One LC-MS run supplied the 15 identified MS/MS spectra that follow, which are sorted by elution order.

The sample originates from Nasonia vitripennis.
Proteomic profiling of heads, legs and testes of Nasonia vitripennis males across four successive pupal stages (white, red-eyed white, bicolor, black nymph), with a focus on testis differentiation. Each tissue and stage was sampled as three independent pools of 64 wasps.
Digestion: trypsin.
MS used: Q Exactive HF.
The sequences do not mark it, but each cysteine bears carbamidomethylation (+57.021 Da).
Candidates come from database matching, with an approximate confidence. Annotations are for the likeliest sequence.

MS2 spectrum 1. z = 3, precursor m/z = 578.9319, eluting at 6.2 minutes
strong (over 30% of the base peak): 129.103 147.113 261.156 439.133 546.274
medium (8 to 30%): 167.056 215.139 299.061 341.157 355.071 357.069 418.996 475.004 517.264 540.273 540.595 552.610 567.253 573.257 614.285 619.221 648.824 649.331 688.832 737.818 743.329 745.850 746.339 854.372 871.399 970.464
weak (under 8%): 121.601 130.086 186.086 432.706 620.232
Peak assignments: {"y(1)-H2O": 129.103, "y(1)-NH3": 130.086, "y(1)": 147.113, "y(2)": 261.156, "b(3)-H3PO4": 341.157, "b(7)++": 432.706, "b(3)": 439.133, "precursor-H3PO4+++": 546.274, "precursor-NH3+++": 573.257, "y(5)": 614.285, "b(5)-H2O": 619.221, "y(11)++": 648.824, "y(11)++ isotope": 649.331, "b(12)-H3PO4++": 688.832, "b(12)++": 737.818, "y(6)": 743.329, "b(13)-H3PO4++": 745.850, "y(7)-NH3": 854.372, "y(7)": 871.399, "y(8)": 970.464}
Sequence: DRS[Phospho]PTKVQESHENK (confidence 0.95)
Backbone bonds with an ion: 7 of 13; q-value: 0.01

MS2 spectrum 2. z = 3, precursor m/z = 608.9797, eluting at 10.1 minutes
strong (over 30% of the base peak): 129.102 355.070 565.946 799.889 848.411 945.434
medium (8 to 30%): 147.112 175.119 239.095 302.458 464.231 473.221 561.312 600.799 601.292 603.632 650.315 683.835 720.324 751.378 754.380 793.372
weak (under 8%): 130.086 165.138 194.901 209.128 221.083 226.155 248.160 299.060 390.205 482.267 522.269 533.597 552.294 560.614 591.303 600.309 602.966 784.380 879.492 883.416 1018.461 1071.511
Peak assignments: {"y(1)": 175.119, "b(2)-NH3": 209.128, "b(2)": 226.155, "y(3)": 390.205, "y(8)++": 473.221, "y(14)+++": 533.597, "y(15)+++": 565.946, "precursor-NH3+++": 602.966, "y(11)++": 650.315, "y(6)": 720.324, "y(14)++": 799.889, "y(15)++": 848.411, "b(8)": 879.492, "y(8)": 945.434}
Sequence: KPPTTPEKPQSQDQSR as its M+1 isotope (confidence 0.99)
Backbone bonds with an ion: 7 of 15; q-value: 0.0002

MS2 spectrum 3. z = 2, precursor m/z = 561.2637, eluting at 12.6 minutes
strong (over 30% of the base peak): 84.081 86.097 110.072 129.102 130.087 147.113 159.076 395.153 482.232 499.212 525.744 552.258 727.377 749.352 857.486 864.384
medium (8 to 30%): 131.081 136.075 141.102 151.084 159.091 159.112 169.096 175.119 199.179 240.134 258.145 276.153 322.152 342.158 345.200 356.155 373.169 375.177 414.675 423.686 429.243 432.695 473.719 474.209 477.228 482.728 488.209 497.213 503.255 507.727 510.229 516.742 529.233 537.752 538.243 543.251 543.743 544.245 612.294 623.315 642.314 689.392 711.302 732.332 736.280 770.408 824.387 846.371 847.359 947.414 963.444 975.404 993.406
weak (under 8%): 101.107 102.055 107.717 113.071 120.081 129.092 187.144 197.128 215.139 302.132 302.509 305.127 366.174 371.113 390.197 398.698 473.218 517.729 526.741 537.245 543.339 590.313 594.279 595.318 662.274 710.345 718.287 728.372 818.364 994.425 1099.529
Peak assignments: {"imm. K-NH3": 84.081, "imm. L/I": 86.097, "imm. K": 101.107, "imm. H": 110.072, "y(1)-H2O": 129.102, "y(1)-NH3": 130.087, "a(2)": 131.081, "y(1)": 147.113, "b(2)": 159.076, "b(3)-H2O": 240.134, "b(3)": 258.145, "int. SVD": 302.132, "y(6)-H2O++": 366.174, "b(4)": 373.169, "y(6)++": 375.177, "y(3)-NH3": 395.153, "y(7)-H2O++": 423.686, "y(7)++": 432.695, "y(8)-H2O++": 473.218, "y(8)-NH3++": 473.719, "y(8)++": 482.232, "b(9)++": 488.209, "y(4)": 499.212, "b(5)": 510.229, "y(9)-H2O++": 516.742, "y(9)++": 525.744, "precursor-H2O++": 552.258, "y(5)-H2O": 594.279, "a(6)": 595.318, "y(5)": 612.294, "b(6)": 623.315, "b(7)": 710.345, "y(6)-NH3": 732.332, "y(6)": 749.352, "b(8)": 824.387, "y(7)-H2O": 846.371, "y(7)-NH3": 847.359, "y(7)": 864.384, "a(9)": 947.414, "y(8)": 963.444, "b(9)": 975.404}
Sequence: ASVDHLSNEK with a sodium ion in place of a proton (+21.982 Da) (unlocalised) (confidence 0.90)

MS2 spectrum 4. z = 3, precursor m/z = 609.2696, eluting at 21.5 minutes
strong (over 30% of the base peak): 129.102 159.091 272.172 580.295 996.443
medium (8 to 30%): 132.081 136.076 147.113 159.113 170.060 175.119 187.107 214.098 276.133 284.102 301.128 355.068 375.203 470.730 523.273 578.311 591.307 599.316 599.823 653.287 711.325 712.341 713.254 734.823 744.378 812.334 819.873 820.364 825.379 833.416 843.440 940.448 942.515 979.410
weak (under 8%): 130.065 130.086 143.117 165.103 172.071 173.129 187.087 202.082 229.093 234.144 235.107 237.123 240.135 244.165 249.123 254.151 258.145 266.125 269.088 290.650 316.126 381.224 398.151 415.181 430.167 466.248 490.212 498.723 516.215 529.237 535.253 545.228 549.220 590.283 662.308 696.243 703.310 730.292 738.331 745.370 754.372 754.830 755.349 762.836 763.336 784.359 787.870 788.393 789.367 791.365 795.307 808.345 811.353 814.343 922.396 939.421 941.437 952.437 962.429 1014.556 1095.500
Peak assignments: {"imm. W": 159.091, "int. GN": 172.071, "y(1)": 175.119, "int. NS": 202.082, "int. NN": 229.093, "y(2)": 272.172, "b(2)-NH3": 284.102, "y(6)++": 290.650, "b(2)": 301.128, "int. NNS": 316.126, "b(3)-NH3": 398.151, "b(3)": 415.181, "int. NNSN": 430.167, "y(4)": 466.248, "y(10)-NH3++": 490.212, "y(10)++": 498.723, "y(5)": 523.273, "y(6)": 580.295, "y(13)++": 662.308, "y(7)": 711.325, "b(6)-NH3": 713.254, "b(6)": 730.292, "y(15)++": 762.836, "y(15)++ isotope": 763.336, "y(8)-NH3": 808.345, "b(7)-H2O": 811.353, "b(7)-NH3": 812.334, "y(16)++": 819.873, "y(8)": 825.379, "y(9)-NH3": 922.396, "y(9)": 939.421, "y(10)-NH3": 979.410, "y(10)": 996.443, "y(11)": 1095.500}
Sequence: WNNSNNVGNNMGGGHPR as its M+1 isotope (confidence 0.99)
Backbone bonds with an ion: 14 of 16; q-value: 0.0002

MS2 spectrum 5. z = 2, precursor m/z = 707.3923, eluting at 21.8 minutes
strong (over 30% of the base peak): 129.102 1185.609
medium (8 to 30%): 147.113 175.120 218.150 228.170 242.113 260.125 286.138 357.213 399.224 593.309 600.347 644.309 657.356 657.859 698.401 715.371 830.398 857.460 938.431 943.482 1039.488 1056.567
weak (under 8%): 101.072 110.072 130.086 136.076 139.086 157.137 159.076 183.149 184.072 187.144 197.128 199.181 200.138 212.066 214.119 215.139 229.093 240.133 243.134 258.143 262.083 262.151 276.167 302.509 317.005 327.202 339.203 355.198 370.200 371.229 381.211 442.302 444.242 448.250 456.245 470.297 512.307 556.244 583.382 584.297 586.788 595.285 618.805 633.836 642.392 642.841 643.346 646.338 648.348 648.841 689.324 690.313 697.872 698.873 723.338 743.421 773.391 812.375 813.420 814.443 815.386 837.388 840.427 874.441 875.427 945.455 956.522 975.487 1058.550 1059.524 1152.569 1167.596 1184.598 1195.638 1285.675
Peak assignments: {"y(1)-H2O": 129.102, "y(1)-NH3": 130.086, "y(1)": 147.113, "y(2)-H2O": 200.138, "int. EL-CO": 215.139, "y(2)": 218.150, "b(2)": 228.170, "int. KE-H2O": 240.133, "int. EL": 243.134, "int. KE": 258.143, "b(3)-H2O": 339.203, "b(3)": 357.213, "int. KEL": 371.229, "a(4)": 442.302, "y(4)": 444.242, "b(4)": 470.297, "b(5)": 583.382, "y(10)-H2O++": 584.297, "y(10)++": 593.309, "y(5)": 600.347, "b(11)++": 633.836, "y(11)-H2O++": 648.348, "y(11)-NH3++": 648.841, "y(11)++": 657.356, "y(11)++ isotope": 657.859, "b(6)": 698.401, "y(6)": 715.371, "y(7)": 830.398, "y(8)": 943.482, "y(9)": 1056.567, "y(10)-H2O": 1167.596, "y(10)": 1185.609, "b(10)": 1195.638}
Sequence: VKELIDDRPEAK as its M+1 isotope (confidence 0.99)
Backbone bonds with an ion: 10 of 11; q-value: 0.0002

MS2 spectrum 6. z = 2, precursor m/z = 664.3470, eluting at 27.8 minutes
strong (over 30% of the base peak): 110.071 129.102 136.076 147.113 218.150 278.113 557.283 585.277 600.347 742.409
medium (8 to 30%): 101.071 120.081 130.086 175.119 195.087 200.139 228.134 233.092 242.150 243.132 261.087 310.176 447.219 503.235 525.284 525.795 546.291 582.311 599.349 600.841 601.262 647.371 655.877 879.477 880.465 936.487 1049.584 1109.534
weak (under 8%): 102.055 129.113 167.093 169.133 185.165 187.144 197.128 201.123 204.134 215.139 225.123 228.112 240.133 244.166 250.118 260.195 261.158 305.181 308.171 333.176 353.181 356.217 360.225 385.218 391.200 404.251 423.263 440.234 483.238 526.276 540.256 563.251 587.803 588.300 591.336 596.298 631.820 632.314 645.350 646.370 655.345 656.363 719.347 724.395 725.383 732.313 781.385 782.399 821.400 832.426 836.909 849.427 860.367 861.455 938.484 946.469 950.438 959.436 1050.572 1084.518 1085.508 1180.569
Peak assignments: {"imm. H": 110.071, "y(1)-H2O": 129.102, "y(1)-NH3": 130.086, "imm. Y": 136.076, "y(1)": 147.113, "int. GH-CO": 167.093, "int. PV-CO": 169.133, "int. GH": 195.087, "int. PV": 197.128, "y(2)-H2O": 200.139, "y(2)-NH3": 201.123, "y(2)": 218.150, "int. NI": 228.134, "a(2)": 250.118, "b(2)-NH3": 261.087, "b(2)": 278.113, "int. IGH": 308.171, "y(3)": 333.176, "b(3)": 391.200, "y(8)++": 440.234, "y(4)": 447.219, "y(10)++": 525.284, "y(5)": 546.291, "a(5)": 557.283, "y(11)++": 582.311, "b(5)": 585.277, "y(6)": 645.350, "y(7)-H2O": 724.395, "y(7)-NH3": 725.383, "y(7)": 742.409, "y(8)-H2O": 861.455, "b(8)": 880.465, "y(9)": 936.487, "b(10)": 1109.534, "b(11)": 1180.569}
Sequence: YNIGHPVVNDAK as its M+1 isotope (confidence 0.99)
Backbone bonds with an ion: 11 of 11; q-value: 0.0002

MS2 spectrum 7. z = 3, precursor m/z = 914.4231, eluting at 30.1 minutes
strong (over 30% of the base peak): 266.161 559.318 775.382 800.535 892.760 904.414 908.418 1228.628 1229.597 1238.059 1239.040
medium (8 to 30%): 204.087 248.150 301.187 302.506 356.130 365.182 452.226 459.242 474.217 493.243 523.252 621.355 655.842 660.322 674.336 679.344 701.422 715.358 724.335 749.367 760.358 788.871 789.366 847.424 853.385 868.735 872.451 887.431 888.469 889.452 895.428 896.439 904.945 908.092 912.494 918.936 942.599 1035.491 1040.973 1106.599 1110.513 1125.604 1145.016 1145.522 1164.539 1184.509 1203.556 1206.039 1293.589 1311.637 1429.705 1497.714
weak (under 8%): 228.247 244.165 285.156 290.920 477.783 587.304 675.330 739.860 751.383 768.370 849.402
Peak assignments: {"b(2)-H2O": 248.150, "b(2)": 266.161, "b(4)": 452.226, "y(3)": 459.242, "y(4)": 587.304, "b(6)": 660.322, "y(5)": 674.336, "b(13)++": 724.335, "y(12)++": 739.860, "y(6)": 775.382, "b(14)++": 788.871, "b(7)": 789.366, "b(15)++": 853.385, "y(7)": 888.469, "precursor-CH4SO+++": 892.760, "precursor-H2O+++": 908.092, "precursor-NH3+++": 908.418, "y(15)++": 918.936, "y(8)": 1035.491, "y(17)++": 1040.973, "y(19)++": 1145.016, "y(19)++ isotope": 1145.522, "y(9)": 1164.539, "y(10)-CH4SO": 1229.597, "y(21)++": 1238.059, "y(10)": 1293.589}
Sequence: HKADAHEDWTAGKEEM[Oxidation]LTSQHFR as its M+1 isotope (confidence 0.99)
Backbone bonds with an ion: 14 of 22; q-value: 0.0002

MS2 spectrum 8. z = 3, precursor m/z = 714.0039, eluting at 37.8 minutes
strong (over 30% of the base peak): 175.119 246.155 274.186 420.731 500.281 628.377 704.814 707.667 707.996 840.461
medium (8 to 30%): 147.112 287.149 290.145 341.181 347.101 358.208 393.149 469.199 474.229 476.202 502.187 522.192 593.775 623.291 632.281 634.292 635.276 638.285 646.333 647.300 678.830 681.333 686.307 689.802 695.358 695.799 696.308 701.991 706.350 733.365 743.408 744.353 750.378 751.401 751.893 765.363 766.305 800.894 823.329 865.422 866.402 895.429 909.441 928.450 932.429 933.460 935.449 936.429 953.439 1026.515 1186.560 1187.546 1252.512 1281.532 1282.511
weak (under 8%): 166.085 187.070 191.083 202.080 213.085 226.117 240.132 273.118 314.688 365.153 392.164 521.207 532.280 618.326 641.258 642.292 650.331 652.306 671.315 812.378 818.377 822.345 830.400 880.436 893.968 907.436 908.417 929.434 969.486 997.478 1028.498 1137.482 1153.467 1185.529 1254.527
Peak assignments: {"y(1)": 175.119, "int. GE": 187.070, "int. PD": 213.085, "b(3)": 273.118, "y(2)": 274.186, "y(5)++": 314.688, "int. PDK": 341.181, "int. CGE": 347.101, "b(4)-H2O": 392.164, "b(4)-NH3": 393.149, "y(7)++": 420.731, "y(4)": 500.281, "b(5)-H2O": 521.207, "b(5)-NH3": 522.192, "y(10)++": 593.775, "y(5)": 628.377, "b(6)-H2O": 634.292, "b(6)-NH3": 635.276, "y(11)++": 650.331, "b(6)": 652.306, "y(12)++": 678.830, "b(13)-H2O++": 689.802, "precursor-H2O+++": 707.667, "precursor-NH3+++": 707.996, "y(6)": 743.408, "y(13)++": 744.353, "b(7)-NH3": 766.305, "y(14)++": 800.894, "b(8)-H2O": 822.345, "b(8)-NH3": 823.329, "y(7)": 840.461, "y(15)++": 865.422, "b(9)-H2O": 935.449, "b(9)-NH3": 936.429, "b(9)": 953.439, "y(8)": 969.486, "y(18)-NH3++": 997.478, "y(9)": 1026.515, "b(11)-NH3": 1153.467, "y(10)": 1186.560, "b(12)-H2O": 1281.532, "b(12)-NH3": 1282.511}
Sequence: QSGHELMGLCGEPDKPEVR as its M+1 isotope (confidence 0.99)
Backbone bonds with an ion: 15 of 18; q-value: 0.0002

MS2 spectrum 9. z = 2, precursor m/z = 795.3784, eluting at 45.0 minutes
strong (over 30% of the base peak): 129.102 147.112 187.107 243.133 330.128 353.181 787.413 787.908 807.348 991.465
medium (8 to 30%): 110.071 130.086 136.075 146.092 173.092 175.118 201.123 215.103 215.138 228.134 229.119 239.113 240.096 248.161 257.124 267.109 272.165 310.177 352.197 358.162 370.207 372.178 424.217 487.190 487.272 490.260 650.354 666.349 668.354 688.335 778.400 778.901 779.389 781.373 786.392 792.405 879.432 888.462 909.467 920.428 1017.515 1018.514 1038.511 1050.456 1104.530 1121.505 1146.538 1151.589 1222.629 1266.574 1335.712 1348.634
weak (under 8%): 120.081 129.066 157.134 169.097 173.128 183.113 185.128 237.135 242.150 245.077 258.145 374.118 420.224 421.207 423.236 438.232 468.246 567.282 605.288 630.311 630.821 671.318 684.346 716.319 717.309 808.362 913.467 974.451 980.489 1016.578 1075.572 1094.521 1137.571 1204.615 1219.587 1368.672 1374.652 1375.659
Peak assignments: {"imm. H": 110.071, "y(1)-H2O": 129.102, "y(1)-NH3": 130.086, "y(1)": 147.112, "a(2)": 187.107, "b(2)": 215.103, "y(2)": 248.161, "b(3)": 330.128, "int. DLE": 358.162, "int. LEE": 372.178, "y(11)++": 630.311, "y(6)": 650.354, "y(7)": 787.413, "y(8)": 888.462, "y(9)": 1017.515, "y(9) isotope": 1018.514, "y(10)": 1146.538, "y(12)": 1374.652, "y(12) isotope": 1375.659}
Sequence: DVDLEETHGTLMTK as its M+1 isotope (confidence 0.99)
Backbone bonds with an ion: 9 of 13; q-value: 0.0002

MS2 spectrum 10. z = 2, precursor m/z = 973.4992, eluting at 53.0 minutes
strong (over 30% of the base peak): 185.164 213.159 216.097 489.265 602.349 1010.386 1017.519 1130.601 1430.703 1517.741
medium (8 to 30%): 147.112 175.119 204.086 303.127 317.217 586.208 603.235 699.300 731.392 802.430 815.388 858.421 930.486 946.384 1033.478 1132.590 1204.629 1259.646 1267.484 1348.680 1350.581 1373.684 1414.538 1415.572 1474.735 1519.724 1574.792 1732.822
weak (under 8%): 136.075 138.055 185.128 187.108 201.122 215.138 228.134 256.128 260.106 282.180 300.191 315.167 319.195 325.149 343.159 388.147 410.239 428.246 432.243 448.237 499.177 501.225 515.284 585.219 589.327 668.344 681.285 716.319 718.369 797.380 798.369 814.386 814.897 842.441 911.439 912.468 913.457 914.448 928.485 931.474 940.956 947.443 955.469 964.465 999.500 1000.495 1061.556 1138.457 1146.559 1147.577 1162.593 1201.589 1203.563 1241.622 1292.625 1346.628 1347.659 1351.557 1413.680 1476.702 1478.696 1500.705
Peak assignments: {"y(1)": 147.112, "a(2)": 185.164, "int. VS": 187.108, "int. IS": 201.122, "b(2)": 213.159, "int. SQ": 216.097, "b(3)-H2O": 282.180, "b(3)": 300.191, "int. SQS": 303.127, "int. VSQ": 315.167, "y(3)": 317.217, "int. IGDG": 343.159, "int. SGNE": 388.147, "b(4)-H2O": 410.239, "b(4)": 428.246, "y(4)": 432.243, "y(5)": 489.265, "b(5)": 515.284, "y(6)": 602.349, "y(7)": 731.392, "b(8)-H2O": 797.380, "y(8)": 802.430, "b(8)": 815.388, "b(9)-NH3": 911.439, "y(9)-H2O": 912.468, "y(9)-NH3": 913.457, "y(9)": 930.486, "y(10)-H2O": 999.500, "y(10)-NH3": 1000.495, "y(10)": 1017.519, "y(11)": 1130.601, "y(12)-H2O": 1241.622, "y(12)": 1259.646, "y(13)": 1373.684, "y(14)-NH3": 1413.680, "y(14)": 1430.703, "y(15)-NH3": 1500.705, "y(15)": 1517.741, "y(17)": 1732.822}
Sequence: IVSQSGNEISQAEIGDGLK as its M+1 isotope (confidence 0.99)
Backbone bonds with an ion: 16 of 18; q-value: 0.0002

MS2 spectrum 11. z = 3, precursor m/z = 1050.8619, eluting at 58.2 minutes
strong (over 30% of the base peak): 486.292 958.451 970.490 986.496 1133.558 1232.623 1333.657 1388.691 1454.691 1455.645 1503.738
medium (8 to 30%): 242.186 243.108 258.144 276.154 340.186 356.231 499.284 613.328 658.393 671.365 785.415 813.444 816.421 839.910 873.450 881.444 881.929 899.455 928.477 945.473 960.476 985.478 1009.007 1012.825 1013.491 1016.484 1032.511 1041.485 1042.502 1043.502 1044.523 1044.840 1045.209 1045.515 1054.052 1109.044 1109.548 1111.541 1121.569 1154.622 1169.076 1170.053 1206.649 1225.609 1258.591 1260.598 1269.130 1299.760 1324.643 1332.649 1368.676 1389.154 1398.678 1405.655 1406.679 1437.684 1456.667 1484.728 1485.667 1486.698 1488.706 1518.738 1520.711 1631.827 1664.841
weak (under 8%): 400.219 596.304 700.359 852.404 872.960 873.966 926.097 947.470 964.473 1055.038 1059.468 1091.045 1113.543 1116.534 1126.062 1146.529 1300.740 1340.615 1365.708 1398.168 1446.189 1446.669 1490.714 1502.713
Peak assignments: {"b(2)": 242.186, "int. NQ": 243.108, "y(2)-H2O": 258.144, "y(2)": 276.154, "int. PLE": 340.186, "b(3)": 356.231, "int. KDGV": 400.219, "y(4)": 486.292, "b(5)-NH3": 596.304, "b(5)": 613.328, "y(6)": 671.365, "b(6)": 700.359, "y(7)": 785.415, "b(7)": 813.444, "y(15)++": 816.421, "y(16)++": 872.960, "b(16)++": 881.444, "y(8)": 899.455, "b(8)": 928.477, "y(9)": 970.490, "b(19)++": 1009.007, "y(28)+++": 1012.825, "b(9)": 1043.502, "precursor-H2O+++": 1044.523, "precursor-NH3+++": 1044.840, "y(20)-NH3++": 1045.515, "y(20)++": 1054.052, "y(21)++": 1111.541, "y(10)-NH3": 1116.534, "b(21)++": 1126.062, "y(10)": 1133.558, "y(22)++": 1169.076, "y(23)++": 1225.609, "y(11)": 1232.623, "b(12)": 1258.591, "y(24)-NH3++": 1260.598, "y(24)++": 1269.130, "y(25)-H2O++": 1324.643, "b(25)++": 1332.649, "y(25)++": 1333.657, "y(13)": 1388.691, "y(26)-NH3++": 1389.154, "b(13)": 1405.655, "y(27)-NH3++": 1446.189, "y(27)++": 1454.691, "y(14)-NH3": 1486.698, "y(14)": 1503.738, "b(14)": 1518.738, "y(15)": 1631.827}
Sequence: LKNQESIDDSGAFIKDGVVYANNGQPLEK as its M+1 isotope (confidence 0.99)
Backbone bonds with an ion: 22 of 28; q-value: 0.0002

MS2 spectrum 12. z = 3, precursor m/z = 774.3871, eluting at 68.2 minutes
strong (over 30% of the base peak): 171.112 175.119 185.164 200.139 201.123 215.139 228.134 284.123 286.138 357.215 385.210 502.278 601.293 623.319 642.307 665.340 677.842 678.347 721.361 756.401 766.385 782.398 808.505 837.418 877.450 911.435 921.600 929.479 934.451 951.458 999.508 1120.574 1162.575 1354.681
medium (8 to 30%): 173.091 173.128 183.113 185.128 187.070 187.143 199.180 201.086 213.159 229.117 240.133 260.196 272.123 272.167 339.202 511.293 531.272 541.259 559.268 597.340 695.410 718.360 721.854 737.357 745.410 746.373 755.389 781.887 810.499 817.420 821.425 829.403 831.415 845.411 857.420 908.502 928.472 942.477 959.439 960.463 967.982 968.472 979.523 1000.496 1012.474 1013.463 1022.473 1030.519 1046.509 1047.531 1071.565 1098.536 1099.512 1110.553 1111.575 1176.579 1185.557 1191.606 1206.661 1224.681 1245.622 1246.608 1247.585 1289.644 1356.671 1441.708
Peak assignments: {"a(2)": 201.123, "b(2)": 229.117, "b(3)": 286.138, "a(4)": 357.215, "b(4)": 385.210, "y(15)-H2O++": 737.357, "y(15)++": 746.373, "y(16)++": 781.887, "y(17)++": 831.415, "y(18)++": 911.435, "b(10)": 942.477, "y(19)++": 967.982, "y(10)-NH3": 1046.509, "b(11)-H2O": 1110.553, "y(11)": 1120.574, "y(12)": 1191.606}
Sequence: LDGVICVAGGWAGGNAANKDFVK as its M+2 isotope (confidence 0.90)
Backbone bonds with an ion: 10 of 22; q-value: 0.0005

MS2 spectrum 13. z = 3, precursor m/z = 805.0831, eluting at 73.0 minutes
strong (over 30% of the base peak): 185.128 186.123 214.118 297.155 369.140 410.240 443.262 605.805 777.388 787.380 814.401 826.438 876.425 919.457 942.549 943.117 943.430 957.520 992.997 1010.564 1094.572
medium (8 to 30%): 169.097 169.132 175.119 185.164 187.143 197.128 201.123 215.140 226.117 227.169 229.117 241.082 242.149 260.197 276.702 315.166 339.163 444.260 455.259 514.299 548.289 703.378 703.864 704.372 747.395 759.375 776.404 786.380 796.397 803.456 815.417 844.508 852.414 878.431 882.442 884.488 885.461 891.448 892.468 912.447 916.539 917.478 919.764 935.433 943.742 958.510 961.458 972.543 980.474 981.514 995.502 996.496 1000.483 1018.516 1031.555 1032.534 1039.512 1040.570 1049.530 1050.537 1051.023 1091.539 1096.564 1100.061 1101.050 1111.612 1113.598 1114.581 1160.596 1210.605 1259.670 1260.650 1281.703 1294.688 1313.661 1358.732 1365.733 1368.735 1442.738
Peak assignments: {"a(2)": 186.123, "y(2)-NH3": 201.123, "b(2)": 214.118, "b(3)-H2O": 297.155, "b(3)": 315.166, "b(4)-H2O": 410.240, "y(4)": 443.262, "y(5)": 514.299, "y(15)++": 747.395, "y(17)++": 826.438, "y(18)-NH3++": 882.442, "b(9)": 919.457, "y(9)": 957.520, "y(20)++": 992.997, "y(21)++": 1049.530, "y(22)-NH3++": 1091.539, "y(10)": 1094.572, "y(22)++": 1100.061, "y(12)": 1294.688, "y(13)": 1365.733}
Sequence: NVTLFGESAGAASIHGLCIAPQAK as its M+1 isotope (confidence 0.90)
Backbone bonds with an ion: 11 of 23; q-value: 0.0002

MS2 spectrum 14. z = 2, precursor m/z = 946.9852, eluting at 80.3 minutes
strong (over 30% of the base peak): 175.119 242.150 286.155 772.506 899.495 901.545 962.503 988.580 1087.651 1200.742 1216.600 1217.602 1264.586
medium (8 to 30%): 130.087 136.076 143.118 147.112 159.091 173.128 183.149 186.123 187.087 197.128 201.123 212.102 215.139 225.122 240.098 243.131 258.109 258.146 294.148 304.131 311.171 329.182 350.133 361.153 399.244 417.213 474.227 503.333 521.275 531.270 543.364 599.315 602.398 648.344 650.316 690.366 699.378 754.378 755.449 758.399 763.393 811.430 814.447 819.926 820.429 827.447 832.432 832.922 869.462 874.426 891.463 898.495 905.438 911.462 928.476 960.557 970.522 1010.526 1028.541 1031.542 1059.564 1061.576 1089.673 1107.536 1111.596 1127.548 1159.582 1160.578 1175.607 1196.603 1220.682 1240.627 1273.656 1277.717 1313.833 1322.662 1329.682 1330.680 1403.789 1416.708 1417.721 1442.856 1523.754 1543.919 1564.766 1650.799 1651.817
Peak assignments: {"y(1)": 175.119, "b(2)-NH3": 225.122, "b(2)": 242.150, "b(3)-H2O": 311.171, "b(3)": 329.182, "y(5)": 543.364, "y(7)": 755.449, "y(9)": 899.495, "y(10)-H2O": 1010.526, "y(10)": 1028.541, "y(11)": 1159.582, "y(11) isotope": 1160.578, "y(12)": 1216.600, "y(12) isotope": 1217.602, "y(13)": 1329.682, "y(13) isotope": 1330.680, "y(14)": 1416.708, "y(14) isotope": 1417.721, "y(16)": 1650.799}
Sequence: IQSFSIGMEGSPDILAAR as its M+1 isotope (confidence 0.99)
Backbone bonds with an ion: 11 of 17; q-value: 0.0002

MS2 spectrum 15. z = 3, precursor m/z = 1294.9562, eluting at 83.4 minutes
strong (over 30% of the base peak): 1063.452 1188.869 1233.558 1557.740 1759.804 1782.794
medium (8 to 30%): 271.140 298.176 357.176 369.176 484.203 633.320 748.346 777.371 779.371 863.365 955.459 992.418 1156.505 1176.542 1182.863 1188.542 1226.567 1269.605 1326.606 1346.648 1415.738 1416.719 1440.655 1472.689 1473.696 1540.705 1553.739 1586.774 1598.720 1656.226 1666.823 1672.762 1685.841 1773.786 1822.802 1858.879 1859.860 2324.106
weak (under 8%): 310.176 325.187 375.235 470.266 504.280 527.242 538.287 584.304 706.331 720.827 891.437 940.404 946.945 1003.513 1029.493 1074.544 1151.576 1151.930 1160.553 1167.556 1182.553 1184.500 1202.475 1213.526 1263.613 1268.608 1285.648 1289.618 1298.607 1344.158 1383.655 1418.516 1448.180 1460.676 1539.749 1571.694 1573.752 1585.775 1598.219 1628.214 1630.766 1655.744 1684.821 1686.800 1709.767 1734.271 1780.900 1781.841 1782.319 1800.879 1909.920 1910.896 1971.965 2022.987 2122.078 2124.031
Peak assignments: {"b(3)": 271.140, "int. PNI": 325.187, "int. LNE": 357.176, "y(3)": 375.235, "y(4)": 504.280, "y(5)": 633.320, "b(14)++": 720.827, "y(6)": 748.346, "b(15)++": 777.371, "y(14)++": 779.371, "y(7)": 863.365, "b(18)-NH3++": 946.945, "b(18)++": 955.459, "y(8)": 992.418, "y(9)": 1063.452, "b(11)": 1156.505, "y(10)": 1176.542, "b(12)": 1213.526, "y(11)": 1233.558, "y(23)-NH3++": 1269.605, "b(13)": 1326.606, "b(26)-H2O++": 1344.158, "y(12)": 1346.648, "b(14)": 1440.655, "y(13)": 1460.676, "y(28)++": 1539.749, "y(14)-NH3": 1540.705, "b(15)": 1553.739, "y(14)": 1557.740, "y(15)-NH3": 1655.744, "b(16)": 1666.823, "y(15)": 1672.762, "y(16)": 1759.804, "y(17)": 1858.879, "b(18)": 1909.920, "y(18)": 1971.965, "b(19)": 2022.987, "b(20)": 2122.078, "b(22)": 2324.106}
Sequence: AQAVSMTNHSEGINLLNEIVSDPNIGIAEDDEESIR as its M+2 isotope (confidence 0.98)
Backbone bonds with an ion: 24 of 35; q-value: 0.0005